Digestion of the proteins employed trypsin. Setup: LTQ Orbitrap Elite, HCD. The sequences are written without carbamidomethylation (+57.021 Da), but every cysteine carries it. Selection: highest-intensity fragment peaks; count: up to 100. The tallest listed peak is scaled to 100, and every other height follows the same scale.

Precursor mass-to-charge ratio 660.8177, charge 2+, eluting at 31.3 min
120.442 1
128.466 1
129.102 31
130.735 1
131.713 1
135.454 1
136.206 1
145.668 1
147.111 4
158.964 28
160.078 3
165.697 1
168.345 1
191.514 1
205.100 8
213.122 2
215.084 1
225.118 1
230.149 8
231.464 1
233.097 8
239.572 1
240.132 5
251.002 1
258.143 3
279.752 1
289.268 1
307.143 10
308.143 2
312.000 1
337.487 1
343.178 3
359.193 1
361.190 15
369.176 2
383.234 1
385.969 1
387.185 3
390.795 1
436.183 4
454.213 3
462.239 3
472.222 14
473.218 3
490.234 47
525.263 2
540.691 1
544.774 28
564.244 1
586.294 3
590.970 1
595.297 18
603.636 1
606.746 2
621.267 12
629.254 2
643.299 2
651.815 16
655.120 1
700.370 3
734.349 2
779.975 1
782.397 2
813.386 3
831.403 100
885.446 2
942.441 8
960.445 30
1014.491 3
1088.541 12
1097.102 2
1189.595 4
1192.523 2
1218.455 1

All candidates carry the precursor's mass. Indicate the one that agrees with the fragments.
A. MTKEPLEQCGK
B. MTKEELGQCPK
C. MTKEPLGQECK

Answer: C
Ion matches (b and y): 13 for A, 10 for B and 18 for C.

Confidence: firm
Labelled peaks: 831.403 is y7, 490.234 is b4, 129.102 is y1-H2O, 960.445 is y8, 544.774 is y9 2+, 595.297 is y10 2+, 651.815 is p-H2O 2+, 361.190 is b3, 472.222 is b4-H2O, 1088.541 is y9, 621.267 is y5, 307.143 is y2, 233.097 is b2, 942.441 is y8-H2O, 205.100 is a2, 230.149 is internal TK, 240.132 is internal KE-H2O, 1189.595 is y10, 436.183 is y3, 147.111 is y1, 700.370 is b6, 343.178 is b3-H2O, 1014.491 is b9, 586.294 is y10-H2O 2+, 813.386 is y7-H2O, 258.143 is internal KE, 462.239 is a4, 885.446 is b8, 734.349 is y6, 525.263 is internal PLGQE, 564.244 is y4, 359.193 is internal TKE, 215.084 is b2-H2O